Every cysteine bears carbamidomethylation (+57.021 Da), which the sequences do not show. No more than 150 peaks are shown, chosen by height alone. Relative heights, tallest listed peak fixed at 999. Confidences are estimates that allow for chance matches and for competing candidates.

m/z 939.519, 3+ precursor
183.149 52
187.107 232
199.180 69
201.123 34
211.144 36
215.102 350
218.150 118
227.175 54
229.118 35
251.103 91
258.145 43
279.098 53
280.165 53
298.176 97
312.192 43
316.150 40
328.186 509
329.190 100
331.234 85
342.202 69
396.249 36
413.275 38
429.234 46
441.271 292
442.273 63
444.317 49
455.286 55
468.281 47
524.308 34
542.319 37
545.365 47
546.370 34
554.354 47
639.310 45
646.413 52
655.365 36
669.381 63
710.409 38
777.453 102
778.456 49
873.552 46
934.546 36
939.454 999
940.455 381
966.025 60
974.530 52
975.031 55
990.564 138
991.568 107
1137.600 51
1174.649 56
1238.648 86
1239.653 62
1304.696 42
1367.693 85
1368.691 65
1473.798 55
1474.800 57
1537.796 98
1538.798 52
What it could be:
* DVLLLDVTPLSLGIETM(+15.99)GGVMTTLIAK (confidence 99%)
Modified residues: oxidation on M17; Formula: C125H218N28O40S2; Monoisotopic mass: 2815.5327 Da; Bond coverage: 17 of 26; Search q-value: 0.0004; Protein's organism: Escherichia coli
Peak identities: {"218.15": "y2", "331.23": "y3", "444.32": "y4", "545.37": "y5", "646.41": "y6", "777.45": "y7", "990.56": "y10", "1137.60": "y11", "1238.65": "y12", "1367.69": "y13", "1537.80": "y15", "974.53": "y19^2", "215.10": "b2", "328.19": "b3", "441.27": "b4", "554.35": "b5", "669.38": "b6", "201.12": "y2-NH3", "1174.65": "y12-CH4SO", "1473.80": "y15-CH4SO", "187.11": "a2", "413.28": "a4", "183.15": "internal PL-CO", "199.18": "internal LL-CO", "211.14": "internal PL", "227.18": "internal LL", "229.12": "internal LD", "258.15": "internal SLG", "280.17": "internal VTP-H2O", "298.18": "internal VTP", "312.19": "internal TPL", "316.15": "internal DVT", "342.20": "internal LLD", "429.23": "internal LDVT", "455.29": "internal LLLD", "468.28": "internal PLSLG", "329.19": "b3 iso1", "442.27": "b4 iso1", "546.37": "y5 iso1", "778.46": "y7 iso1", "975.03": "y19^2 iso1", "991.57": "y10 iso1", "1239.65": "y12 iso1", "1368.69": "y13 iso1", "1474.80": "y15-CH4SO iso1", "1538.80": "y15 iso1"}

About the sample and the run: Taxonomy: Escherichia coli. Conditions of this sample: run type: fraction series; strain: K12; material: affinity pull-down eluate from cell lysate; genotype: SPA-tagged nusG; treatment: anti-FLAG pull-down, bait NusG; extract: sulfo-SDA crosslinked tryptic peptides, peptide size exclusion fraction; fraction: SEC fraction 06. The protein sample was treated with trypsin for digestion. Analysis was carried out on Orbitrap Fusion Lumos.